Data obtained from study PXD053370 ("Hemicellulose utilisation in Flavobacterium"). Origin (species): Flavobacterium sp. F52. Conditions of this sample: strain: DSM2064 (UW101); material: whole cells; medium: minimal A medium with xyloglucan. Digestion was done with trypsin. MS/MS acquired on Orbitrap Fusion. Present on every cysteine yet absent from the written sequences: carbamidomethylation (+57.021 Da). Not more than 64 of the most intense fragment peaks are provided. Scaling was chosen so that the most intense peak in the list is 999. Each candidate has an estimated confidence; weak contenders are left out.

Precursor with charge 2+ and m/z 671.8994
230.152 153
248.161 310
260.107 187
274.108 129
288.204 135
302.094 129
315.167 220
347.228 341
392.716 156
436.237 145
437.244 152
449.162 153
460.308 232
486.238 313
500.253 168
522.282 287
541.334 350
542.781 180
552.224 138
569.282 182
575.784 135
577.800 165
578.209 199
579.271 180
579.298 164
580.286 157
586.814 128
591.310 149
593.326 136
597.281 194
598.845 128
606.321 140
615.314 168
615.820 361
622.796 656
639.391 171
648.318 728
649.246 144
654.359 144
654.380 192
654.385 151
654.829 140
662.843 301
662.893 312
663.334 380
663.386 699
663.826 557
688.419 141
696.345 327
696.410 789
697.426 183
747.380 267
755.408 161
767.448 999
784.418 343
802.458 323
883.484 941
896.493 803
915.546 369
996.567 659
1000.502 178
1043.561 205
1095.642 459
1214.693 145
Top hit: KGEILNEVIVTK
Confidence: leaning
Other possibilities: KGEILNEVLVTK - doubtful
Observed mass: 1341.784 Da
Explained peaks, assuming the first: y2-H2O at 230.152 | y2 at 248.161 | b3 at 315.167 | y3 at 347.228 | b7++ at 392.716 | y4 at 460.308 | b5 at 541.334 | b11++ at 598.845 | prec-H2O++ at 662.893 | prec-NH3++ at 663.386 | y6 at 688.419 | b7 at 784.418 | y7 at 802.458 | b8 at 883.484 | y8 at 915.546 | b9 at 996.567 | b10 at 1095.642 | y11 at 1214.693